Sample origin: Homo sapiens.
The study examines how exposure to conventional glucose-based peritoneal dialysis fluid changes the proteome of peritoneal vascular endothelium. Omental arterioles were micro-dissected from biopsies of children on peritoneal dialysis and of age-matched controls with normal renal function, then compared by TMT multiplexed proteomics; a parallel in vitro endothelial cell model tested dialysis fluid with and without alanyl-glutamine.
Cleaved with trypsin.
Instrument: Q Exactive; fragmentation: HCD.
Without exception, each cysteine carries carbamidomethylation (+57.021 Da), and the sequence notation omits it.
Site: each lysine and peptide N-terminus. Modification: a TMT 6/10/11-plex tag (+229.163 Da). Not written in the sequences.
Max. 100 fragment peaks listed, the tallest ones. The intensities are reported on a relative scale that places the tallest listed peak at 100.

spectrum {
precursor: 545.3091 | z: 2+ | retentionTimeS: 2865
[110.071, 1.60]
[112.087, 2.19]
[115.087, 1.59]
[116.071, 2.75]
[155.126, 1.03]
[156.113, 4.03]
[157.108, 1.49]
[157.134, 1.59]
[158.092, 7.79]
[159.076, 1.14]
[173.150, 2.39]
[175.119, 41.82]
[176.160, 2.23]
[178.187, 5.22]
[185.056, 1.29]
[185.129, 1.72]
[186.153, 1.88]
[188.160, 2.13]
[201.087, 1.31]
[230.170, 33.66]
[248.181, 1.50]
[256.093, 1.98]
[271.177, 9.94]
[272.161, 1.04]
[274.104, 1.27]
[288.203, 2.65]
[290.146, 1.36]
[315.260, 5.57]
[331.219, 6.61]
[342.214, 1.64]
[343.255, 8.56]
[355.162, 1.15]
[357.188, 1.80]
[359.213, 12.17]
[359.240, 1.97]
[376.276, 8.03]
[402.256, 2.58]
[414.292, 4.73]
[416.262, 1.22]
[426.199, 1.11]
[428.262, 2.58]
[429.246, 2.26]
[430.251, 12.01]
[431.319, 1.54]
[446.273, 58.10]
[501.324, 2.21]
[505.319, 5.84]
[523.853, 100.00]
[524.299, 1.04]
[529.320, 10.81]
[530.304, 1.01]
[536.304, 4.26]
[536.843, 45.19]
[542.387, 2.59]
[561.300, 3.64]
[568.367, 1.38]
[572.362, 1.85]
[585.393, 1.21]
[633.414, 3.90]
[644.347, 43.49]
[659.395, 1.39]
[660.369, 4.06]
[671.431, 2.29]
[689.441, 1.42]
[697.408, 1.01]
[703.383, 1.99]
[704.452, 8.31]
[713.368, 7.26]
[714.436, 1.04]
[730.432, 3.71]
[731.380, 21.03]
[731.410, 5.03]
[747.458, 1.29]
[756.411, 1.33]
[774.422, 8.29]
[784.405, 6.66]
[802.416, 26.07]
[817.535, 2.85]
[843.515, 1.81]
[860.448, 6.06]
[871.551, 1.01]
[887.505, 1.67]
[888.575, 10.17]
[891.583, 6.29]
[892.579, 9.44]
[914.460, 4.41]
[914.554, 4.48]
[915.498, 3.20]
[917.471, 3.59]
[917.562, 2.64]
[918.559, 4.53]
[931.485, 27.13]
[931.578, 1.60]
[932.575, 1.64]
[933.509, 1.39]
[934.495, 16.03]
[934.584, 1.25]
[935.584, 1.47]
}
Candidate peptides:
1. EAVDSALR, probability 99%
PTMs: only the fixed ones | Molecular formula: C43[13C]4H81N12[15N]O16 | Intensity explained: 50% | Backbone bonds with an ion: 7 of 7 | Protein: Spectrin beta chain, erythrocytic (SPTB, P11277) | Location: 948-955 | Neutral mass: 1088.604 Da
Peak annotations:
  175.12 y1 +R
  288.20 y2 +L
  359.24 y3 +A
  446.27 y4 +S
  561.30 y5 +D
  660.37 y6 +V
  731.41 y7 +A
  359.21 b1 +E
  430.25 b2 +A
  529.32 b3 +V
  644.35 b4 +D
  731.38 b5 +S
  802.42 b6 +A
  915.50 b7 +L
  157.11 y1-18
  158.09 y1-17
  271.18 y2-17
  342.21 y3-17
  428.26 y4-18
  429.25 y4-17
  713.37 b5-18
  784.41 b6-18
  331.22 a1
  402.26 a2
  501.32 a3
  703.38 a5
  774.42 a6
  887.51 a7
  536.30 parent-18^2
  157.13 int(AL-28)
  159.08 int(SA)
  185.13 int(AL)
  256.09 int(DSA-18)
  272.16 int(SAL)
  274.10 int(DSA)
  112.09 R-17 immonium
  230.17 intact tag